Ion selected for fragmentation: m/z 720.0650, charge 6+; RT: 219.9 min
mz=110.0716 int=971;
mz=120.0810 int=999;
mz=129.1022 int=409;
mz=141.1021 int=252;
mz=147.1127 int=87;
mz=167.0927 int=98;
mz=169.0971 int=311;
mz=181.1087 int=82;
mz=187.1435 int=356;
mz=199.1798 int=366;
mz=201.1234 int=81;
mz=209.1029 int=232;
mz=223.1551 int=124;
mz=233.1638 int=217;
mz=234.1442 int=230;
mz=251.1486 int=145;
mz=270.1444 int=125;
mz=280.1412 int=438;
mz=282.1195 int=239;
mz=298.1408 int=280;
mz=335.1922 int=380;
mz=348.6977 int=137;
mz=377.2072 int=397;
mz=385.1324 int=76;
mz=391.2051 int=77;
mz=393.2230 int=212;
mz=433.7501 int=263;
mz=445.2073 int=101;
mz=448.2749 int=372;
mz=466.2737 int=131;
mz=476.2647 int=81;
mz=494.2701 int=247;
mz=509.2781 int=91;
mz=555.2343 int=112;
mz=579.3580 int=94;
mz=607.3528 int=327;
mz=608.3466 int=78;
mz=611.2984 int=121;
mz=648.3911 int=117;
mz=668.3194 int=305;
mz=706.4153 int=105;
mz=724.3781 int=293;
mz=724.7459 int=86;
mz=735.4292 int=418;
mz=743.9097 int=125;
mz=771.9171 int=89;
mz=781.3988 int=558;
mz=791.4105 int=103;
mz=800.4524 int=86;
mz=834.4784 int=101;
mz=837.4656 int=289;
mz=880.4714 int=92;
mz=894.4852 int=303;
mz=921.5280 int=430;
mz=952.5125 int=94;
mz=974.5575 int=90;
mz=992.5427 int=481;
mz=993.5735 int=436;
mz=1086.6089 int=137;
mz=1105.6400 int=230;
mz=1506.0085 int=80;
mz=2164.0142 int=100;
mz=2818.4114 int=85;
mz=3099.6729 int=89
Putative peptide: [Carbamidomethyl]-LLSHC[Carbamidomethyl]LLVTLAAHLPAEFTPAVHASLDKFLASVSTVLTSK (less likely) / LLSH[Carbamidomethyl]C[Carbamidomethyl]LLVTLAAHLPAEFTPAVHASLDKFLASVSTVLTSK (less likely)
Observed mass: 4314.346 Da
Fragment annotation (first sequence): {"Imm-H": 110.0716, "Imm-F": 120.0810, "y1-H2O": 129.1022, "int(PA-CO)": 141.1021, "y1": 147.1127, "int(PA)": 169.0971, "int(AH-CO)": 181.1087, "int(LS)": 201.1234, "int(AH)": 209.1029, "int(HL-CO)": 223.1551, "y2": 234.1442, "int(HL)": 251.1486, "int(TPA)": 270.1444, "int(AAH)": 280.1412, "int(PAE)": 298.1408, "y3": 335.1922, "b6²⁺": 391.2051, "int(LAAH)": 393.2230, "int(PAEF)": 445.2073, "y4": 448.2749, "y6": 648.3911, "b5": 668.3194, "y7": 735.4292, "b13²⁺": 743.9097, "b6": 781.3988, "b14²⁺": 800.4524, "y8": 834.4784, "b7": 894.4852, "y9": 921.5280, "y18²⁺": 952.5125, "y10-H2O": 974.5575, "y10": 992.5427, "y11": 1105.6400}

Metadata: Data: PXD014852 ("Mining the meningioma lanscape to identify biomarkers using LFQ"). The sample is from Homo sapiens. Sample conditions: material: brain tumor tissue; clinical group: meningioma. Proteolysis: trypsin. Note that the data were acquired on Q Exactive with HCD fragmentation.